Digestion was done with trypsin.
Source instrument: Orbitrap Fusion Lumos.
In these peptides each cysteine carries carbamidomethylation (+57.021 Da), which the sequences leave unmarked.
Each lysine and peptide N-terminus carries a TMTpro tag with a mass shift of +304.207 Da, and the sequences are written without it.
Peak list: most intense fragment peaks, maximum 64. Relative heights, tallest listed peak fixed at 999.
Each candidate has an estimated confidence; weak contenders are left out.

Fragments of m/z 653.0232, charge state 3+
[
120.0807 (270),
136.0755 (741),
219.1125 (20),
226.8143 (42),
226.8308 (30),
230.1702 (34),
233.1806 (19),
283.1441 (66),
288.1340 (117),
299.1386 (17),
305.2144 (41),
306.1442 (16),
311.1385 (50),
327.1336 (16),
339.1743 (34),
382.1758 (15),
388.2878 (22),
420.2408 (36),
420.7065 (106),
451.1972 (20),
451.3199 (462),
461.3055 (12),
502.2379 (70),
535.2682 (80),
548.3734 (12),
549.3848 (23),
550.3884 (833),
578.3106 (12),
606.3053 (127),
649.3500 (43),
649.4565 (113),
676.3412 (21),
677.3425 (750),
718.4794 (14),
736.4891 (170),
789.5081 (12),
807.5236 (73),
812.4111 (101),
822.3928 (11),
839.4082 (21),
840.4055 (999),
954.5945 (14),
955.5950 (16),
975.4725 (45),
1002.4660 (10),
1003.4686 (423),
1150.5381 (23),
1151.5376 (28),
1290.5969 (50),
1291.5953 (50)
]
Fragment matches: y1 = 451.3199 | y2 = 550.3884 | y3 = 649.4565 | y4 = 736.4891 | y5 = 807.5236 | y6 = 954.5945 | b1 = 420.2408 | b2 = 535.2682 | b3 = 606.3053 | b4 = 677.3425 | b5 = 840.4055 | b6 = 1003.4686 | b7 = 1150.5381 | y4-H2O = 718.4794 | y5-H2O = 789.5081 | b5-H2O = 822.3928 | b9-H2O = 1290.5969 | a3 = 578.3106 | a4 = 649.3500 | a5 = 812.4111 | a6 = 975.4725 | FA internal = 219.1125 | YF-CO internal = 283.1441 | YY-CO internal = 299.1386 | AAY internal = 306.1442 | YF internal = 311.1385 | YY internal = 327.1336 | YFA internal = 382.1758 | imm F = 120.0807 | imm Y = 136.0755 | cleaved tag = 305.2144 | y6 isotope = 955.5950 | b7 isotope = 1151.5376 | b9-H2O isotope = 1291.5953
Potential peptides:
  DDAAYYFASVVK, 99%
PTMs: only the fixed ones
Elemental formula: C79[13C]14H139N15[15N]4O26
Precursor mass error: -0.6 ppm
Cleavages seen: 11 of 11
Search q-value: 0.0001
Precursor neutral mass: 1956.048 Da